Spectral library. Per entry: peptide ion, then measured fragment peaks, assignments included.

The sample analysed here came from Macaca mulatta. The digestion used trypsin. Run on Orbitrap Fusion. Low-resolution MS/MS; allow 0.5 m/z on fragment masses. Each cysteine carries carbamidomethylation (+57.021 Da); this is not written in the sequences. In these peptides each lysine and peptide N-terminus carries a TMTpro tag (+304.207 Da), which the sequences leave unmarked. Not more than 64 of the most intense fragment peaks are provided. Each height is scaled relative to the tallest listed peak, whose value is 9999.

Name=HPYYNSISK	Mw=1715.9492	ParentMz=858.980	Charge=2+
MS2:
414.2 1211 a1
442.2 3303 b1
538.3 1255 y2
612.3 475
638.4 446 y8 2+
697.9 521
698.5 480
724.5 609
738.4 642 y4
777.5 551
782.1 771
807.1 873
807.4 1229
807.9 1625
808.3 539
818.3 434
819.2 506
827.3 400
835.4 386
837.2 880
837.5 2001 a4
837.9 3191
838.5 1075
840.5 392
842.7 516
844.5 455
847.3 401
849.7 399
865.6 441 b4
887.8 539
908.2 679
916.6 491
917.1 665
940.9 416
941.9 407
946.7 495
961.0 427
977.6 395
978.0 784
979.5 434 b5
982.2 420
998.8 407
1015.6 643 y6
1030.3 491
1033.7 418
1034.7 673
1035.2 586
1161.6 424
1176.2 407
1179.6 709 b7
1181.9 401
1207.7 386
1208.3 383
1210.2 503
1275.7 9999 y8
1276.8 2663 y8 M+1
1555.8 575
1556.9 903
1557.8 557
1558.8 536
1559.9 484
1560.9 513
1561.9 1291
1562.9 732
Chance of being right: 0.98

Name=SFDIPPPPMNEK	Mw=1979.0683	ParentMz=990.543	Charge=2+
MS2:
392.3 108
451.3 306 y1
452.3 110 y1 M+1
510.2 149
539.2 172
580.3 140 y2
607.3 585 y8 2+
607.8 319
653.3 217
654.3 4868 b3
655.3 1717 b3 M+1
656.1 196
694.4 223 y3
695.4 103 y3 M+1
735.3 104
739.4 398 a4
740.4 117
766.4 301
767.4 8651 b4
768.4 3244 b4 M+1
769.4 511
864.4 763 b5
865.4 414 b5 M+1
922.4 322 y5
923.5 153 y5 M+1
954.9 163
961.3 164
981.5 191
982.0 218
1019.5 953 y6
1020.5 592 y6 M+1
1058.4 112
1116.5 1098 y7
1117.5 729 y7 M+1
1118.5 142
1195.6 115
1196.6 208 y8-NH3
1197.6 198 y8-NH3 M+1
1212.6 175
1213.0 103
1213.6 9999 y8
1214.6 6684 y8 M+1
1215.6 1302
1216.5 134
1326.6 1410 y9
1327.1 108
1327.7 1048
1328.6 244
1370.6 106
1371.7 129
1407.6 113
1441.8 155
1529.7 200 b11
1530.7 216 b11 M+1
1589.8 117
1818.9 173
1819.9 253
1820.9 296
1821.8 157
1822.9 124
1823.9 213
1824.9 259
1825.8 337
1826.9 131
Chance of being right: 0.99

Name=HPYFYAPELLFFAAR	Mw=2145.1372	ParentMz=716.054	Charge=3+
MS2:
337.6 823
338.2 340
340.2 295
351.7 986 b3 2+
411.2 475
414.3 341 a1
425.2 2522 b4 2+
425.7 871
442.3 2461 b1
443.3 409 b1 M+1
464.2 672 y4
492.7 1232
493.2 912
506.8 4387 b5 2+
507.2 2883
507.7 765
528.2 459
528.7 315
532.3 3391 y9 2+
532.8 1777
533.3 537
541.6 422
542.2 9999 b6 2+
542.7 5097
543.3 1258
567.7 363
568.3 366 y10 2+
611.3 1744 y5
612.3 597 y5 M+1
642.2 548
643.3 320
655.3 904 b8 2+
655.8 788
697.9 374
702.3 581 b3
724.4 1254 y6
725.4 420 y6 M+1
768.4 1279
768.9 1378 b10 2+
769.4 363
837.5 777 y7
838.4 297 y7 M+1
841.9 484 b11 2+
842.5 562
849.4 323 b4
852.9 909 y14 2+
853.5 1274
854.0 601
951.5 579
966.6 286 y8
1012.5 500 b5
1013.5 292 b5 M+1
1063.6 9730 y9
1064.6 6327 y9 M+1
1065.6 1554
1083.5 2595 b6
1084.5 1372 b6 M+1
1085.5 448
1134.5 1462 y10
1135.6 1114 y10 M+1
1297.7 842 y11
1298.6 629 y11 M+1
1444.7 504 y12
1445.7 683
Chance of being right: 0.99

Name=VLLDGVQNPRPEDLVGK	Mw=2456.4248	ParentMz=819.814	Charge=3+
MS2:
451.3 1161 y1
538.3 1511
548.4 1304
595.4 1874
638.9 9774
639.4 9999
657.8 1240 y9 2+
720.4 3283 y4
730.5 2104
731.0 1473
745.4 6713 b4
746.4 1830 b4 M+1
768.0 3091
768.4 1866
768.8 1394
770.1 1306
785.0 1220
799.3 1485
803.9 8632
804.5 6196
805.2 1175
810.4 1283
810.9 1734
811.5 2898
843.9 1582
851.7 1799
852.1 1240
856.9 6728 y13 2+
857.5 4172
857.9 1824
869.5 4897 b13 2+
869.9 2973
870.5 1665
879.7 1929
880.8 1431
888.2 1870
894.0 3100
894.4 1277
894.9 2827
895.4 1152
896.8 1324
903.7 1209
913.2 1697
913.5 1236
914.3 1888
942.7 1848
971.0 1543 y15 2+
1001.4 1185
1001.8 1645
1027.6 2217 y16 2+
1028.0 1614
1114.6 1245
1143.6 1575 b8
1148.6 2868
1149.2 2483
1149.6 2119
1150.1 3798
1150.7 3178
1151.2 2021
1151.7 5746
1152.2 4321
1152.7 2364
1153.2 1173
1363.7 2544
Chance of being right: 0.99